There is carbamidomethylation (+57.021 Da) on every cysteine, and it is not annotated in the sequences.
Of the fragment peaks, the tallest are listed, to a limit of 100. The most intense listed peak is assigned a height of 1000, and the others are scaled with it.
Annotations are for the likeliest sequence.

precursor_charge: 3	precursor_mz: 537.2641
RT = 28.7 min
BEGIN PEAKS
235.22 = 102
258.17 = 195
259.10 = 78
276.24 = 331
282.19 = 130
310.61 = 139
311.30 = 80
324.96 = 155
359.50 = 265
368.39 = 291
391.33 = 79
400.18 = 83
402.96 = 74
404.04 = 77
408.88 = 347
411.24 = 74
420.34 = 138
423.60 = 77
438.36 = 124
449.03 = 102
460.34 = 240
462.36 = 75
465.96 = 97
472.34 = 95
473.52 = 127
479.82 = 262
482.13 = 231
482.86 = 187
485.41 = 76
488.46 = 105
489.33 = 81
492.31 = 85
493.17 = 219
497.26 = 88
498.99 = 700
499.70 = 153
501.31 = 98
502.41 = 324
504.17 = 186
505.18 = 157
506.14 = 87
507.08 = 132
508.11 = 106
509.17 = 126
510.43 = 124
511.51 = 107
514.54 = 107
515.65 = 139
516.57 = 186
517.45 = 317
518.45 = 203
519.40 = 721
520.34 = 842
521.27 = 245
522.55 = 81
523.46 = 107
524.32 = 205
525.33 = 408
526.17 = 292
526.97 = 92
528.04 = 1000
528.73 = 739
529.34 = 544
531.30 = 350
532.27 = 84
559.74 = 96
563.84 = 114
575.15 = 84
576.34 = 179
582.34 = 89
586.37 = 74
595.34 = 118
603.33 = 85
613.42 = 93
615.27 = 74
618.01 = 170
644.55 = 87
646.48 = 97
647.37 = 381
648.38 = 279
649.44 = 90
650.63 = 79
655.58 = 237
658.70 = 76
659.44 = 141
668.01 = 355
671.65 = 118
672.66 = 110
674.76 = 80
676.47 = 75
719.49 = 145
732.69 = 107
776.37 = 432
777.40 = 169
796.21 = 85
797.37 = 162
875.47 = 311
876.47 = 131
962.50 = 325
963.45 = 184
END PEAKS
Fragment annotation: 276.24 y2 +EK; 462.36 y4 +GE; 576.34 y5 +N; 647.37 y6 +A; 776.37 y7 +E; 875.47 y8 +V; 438.36 y8 2+; 962.50 y9 +S; 655.58 y12 2+ +PHI; 719.49 y13 2+ +K; 498.99 y14 3+ +G; 368.39 b7 2+; 603.33 b12 2+; 668.01 b13 2+ +E; 258.17 y2-H2O; 408.88 b8-H2O 2+; 531.30 p-H2O 3+; 777.40 y7 M+1; 876.47 y8 M+1
Assignment: N(deam)GKPHISVEANGEEK
Chance of being right: 90%
Modified residues: deamidation on N1; Molecular formula: C67H108N20O26; Calculated mass: 1608.7744 Da; Matched intensity: 27%; Order not shown by the fragments: P4-I6, E14-K15

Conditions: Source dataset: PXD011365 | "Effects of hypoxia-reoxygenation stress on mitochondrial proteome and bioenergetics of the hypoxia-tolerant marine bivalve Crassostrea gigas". Source species: Magallana gigas. Sample details: material: gill mitochondria; extract: phosphoprotein-enriched mitochondrial proteins. The proteins underwent trypsin digestion. The data were collected using CID fragmentation. Fragment m/z values are accurate only to about 0.5.